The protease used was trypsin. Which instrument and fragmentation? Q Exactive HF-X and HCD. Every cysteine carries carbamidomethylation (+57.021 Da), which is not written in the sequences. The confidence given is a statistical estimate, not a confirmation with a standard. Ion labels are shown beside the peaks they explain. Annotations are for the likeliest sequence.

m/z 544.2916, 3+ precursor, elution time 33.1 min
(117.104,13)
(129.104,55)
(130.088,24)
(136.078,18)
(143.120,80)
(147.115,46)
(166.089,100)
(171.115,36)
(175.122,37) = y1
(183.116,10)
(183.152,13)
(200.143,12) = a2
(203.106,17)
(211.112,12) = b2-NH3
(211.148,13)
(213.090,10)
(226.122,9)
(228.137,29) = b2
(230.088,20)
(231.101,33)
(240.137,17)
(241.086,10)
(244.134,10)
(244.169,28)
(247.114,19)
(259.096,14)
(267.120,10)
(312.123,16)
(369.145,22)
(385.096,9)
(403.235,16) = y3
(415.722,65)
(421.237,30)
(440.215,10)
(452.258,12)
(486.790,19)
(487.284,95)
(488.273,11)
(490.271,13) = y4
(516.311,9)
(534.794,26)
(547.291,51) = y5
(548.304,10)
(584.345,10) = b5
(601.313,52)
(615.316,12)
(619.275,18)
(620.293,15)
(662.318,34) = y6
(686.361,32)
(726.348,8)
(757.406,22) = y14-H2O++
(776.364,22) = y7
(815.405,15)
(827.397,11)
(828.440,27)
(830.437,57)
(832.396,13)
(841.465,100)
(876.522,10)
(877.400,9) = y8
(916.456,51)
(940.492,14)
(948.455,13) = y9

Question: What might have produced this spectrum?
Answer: {"VQDKIVATNDGSLDR": "near certain"}
Looks chimeric with: AVTEAYYAAK (2+), giving 147.12 y1 | 171.12 b2 | 452.26 y4 | 686.36 y6 | 815.41 y7 | 916.46 y8